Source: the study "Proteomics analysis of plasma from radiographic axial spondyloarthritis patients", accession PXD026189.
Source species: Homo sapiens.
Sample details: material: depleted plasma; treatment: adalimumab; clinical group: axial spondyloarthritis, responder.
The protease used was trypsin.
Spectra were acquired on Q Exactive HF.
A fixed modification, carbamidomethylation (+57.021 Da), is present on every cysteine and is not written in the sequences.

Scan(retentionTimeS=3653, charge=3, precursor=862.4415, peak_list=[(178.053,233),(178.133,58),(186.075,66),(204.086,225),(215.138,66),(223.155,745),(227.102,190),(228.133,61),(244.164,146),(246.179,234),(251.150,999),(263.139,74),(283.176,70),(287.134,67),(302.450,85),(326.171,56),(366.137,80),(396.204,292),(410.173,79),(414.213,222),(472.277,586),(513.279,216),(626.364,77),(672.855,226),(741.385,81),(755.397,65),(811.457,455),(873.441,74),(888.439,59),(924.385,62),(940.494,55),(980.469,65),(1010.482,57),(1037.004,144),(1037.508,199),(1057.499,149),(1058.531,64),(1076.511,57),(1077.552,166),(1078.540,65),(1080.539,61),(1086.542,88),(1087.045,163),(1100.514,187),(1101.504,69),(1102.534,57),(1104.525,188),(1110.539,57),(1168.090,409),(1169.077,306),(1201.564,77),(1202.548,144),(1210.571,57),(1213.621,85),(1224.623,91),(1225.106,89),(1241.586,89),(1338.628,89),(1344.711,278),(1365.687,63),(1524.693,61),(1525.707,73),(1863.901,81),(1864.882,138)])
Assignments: y2 +VK (246.179), y4 +PE (472.277), y7 +PLE (811.457), y8 +E (940.494), y9 +H (1077.552), y12 +PGI (1344.711), y12^2 (672.855), y13^2 +H (741.385), y17^2 (980.469), y18^2 +L (1037.004), y19^2 +V (1086.542), y20^2 +Y (1168.090), y21^2 +L (1224.623), b2 +HL (251.150), b3 +Y (414.213), b4 +V (513.279), b5 +L (626.364), b6 +E (755.397), b9 +FSD (1104.525), b10 +H (1241.586), b11 +P (1338.628), b18^2 (1057.499), y4-17^2 (228.133), b3-18 (396.204), a2 (223.155), EP internal (227.102), YV internal (263.139), PEV internal (326.171), y18^2 M+1 (1037.508), y19^2 M+1 (1087.045)
Match: HLYVLEFSDHPGIHEPLEPEVK, secure
Modified residues: none
Chemical formula: C120H177N29O35
Mass error: +2.5 ppm
Share of listed intensity explained: 68%
Bond coverage: 14 of 21
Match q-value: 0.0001
Protein match: Carboxypeptidase N catalytic chain (CPN1, P15169)
Residues: 59-80
Measured neutral mass: 2584.303 Da
Residues whose order the peaks leave open: F7-D9, G12-I13, P16-E18, P19-E20, V21-K22